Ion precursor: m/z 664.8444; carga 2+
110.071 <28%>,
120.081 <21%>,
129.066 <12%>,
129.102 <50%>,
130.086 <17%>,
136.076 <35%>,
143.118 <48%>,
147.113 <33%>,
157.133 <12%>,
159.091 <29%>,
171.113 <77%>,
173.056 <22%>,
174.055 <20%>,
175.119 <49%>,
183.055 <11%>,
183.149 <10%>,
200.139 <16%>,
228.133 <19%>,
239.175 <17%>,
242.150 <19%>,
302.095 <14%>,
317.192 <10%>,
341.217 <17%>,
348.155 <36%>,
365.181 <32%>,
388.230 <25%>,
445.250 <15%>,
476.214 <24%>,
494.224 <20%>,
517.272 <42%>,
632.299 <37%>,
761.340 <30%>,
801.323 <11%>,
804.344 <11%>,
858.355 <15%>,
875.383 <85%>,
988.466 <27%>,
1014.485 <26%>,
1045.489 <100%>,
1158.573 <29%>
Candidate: VALGLNEDEAAAR (99%)
PTMs: none | Formula: C55H93N17O21 | Protein match: Cullin-1 (LOC118279685, A0A9R0E4L5) | Position in protein: 231-243 | Protein's organism: Spodoptera frugiperda | Termini: one end was not made by the enzyme | Residues the ladder does not order: V1-A2
Peaks accounted for:
110.071 <28%> ?,
120.081 <21%> ?,
129.066 <12%> ?,
129.102 <50%> ?,
130.086 <17%> ?,
136.076 <35%> ?,
143.118 <48%> a2,
147.113 <33%> ?,
157.133 <12%> ?,
159.091 <29%> ?,
171.113 <77%> b2,
173.056 <22%> ?,
174.055 <20%> ?,
175.119 <49%> y1,
183.055 <11%> ?,
183.149 <10%> ?,
200.139 <16%> int(LN-28),
228.133 <19%> int(LN),
239.175 <17%> ?,
242.150 <19%> int(ALG),
302.095 <14%> ?,
317.192 <10%> y3,
341.217 <17%> b4,
348.155 <36%> ?,
365.181 <32%> ?,
388.230 <25%> y4,
445.250 <15%> ?,
476.214 <24%> ?,
494.224 <20%> ?,
517.272 <42%> y5,
632.299 <37%> y6,
761.340 <30%> y7,
801.323 <11%> ?,
804.344 <11%> ?,
858.355 <15%> y8-17,
875.383 <85%> y8,
988.466 <27%> y9,
1014.485 <26%> ?,
1045.489 <100%> y10,
1158.573 <29%> y11

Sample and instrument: Species in the dataset: Spodoptera frugiperda and Trichoplusia ni. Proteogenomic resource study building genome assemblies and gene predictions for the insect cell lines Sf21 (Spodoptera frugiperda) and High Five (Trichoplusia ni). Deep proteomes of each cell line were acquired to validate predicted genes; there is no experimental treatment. Sample conditions: strain: Sf21; material: cells; extract: tryptic peptides, high pH reversed-phase prefractionated; method: MaxQuant Andromeda peak list, HCD FTMS. The enzyme used for digestion was trypsin. Fragment m/z values are singly charged equivalents where a charge could be assigned, and as recorded otherwise.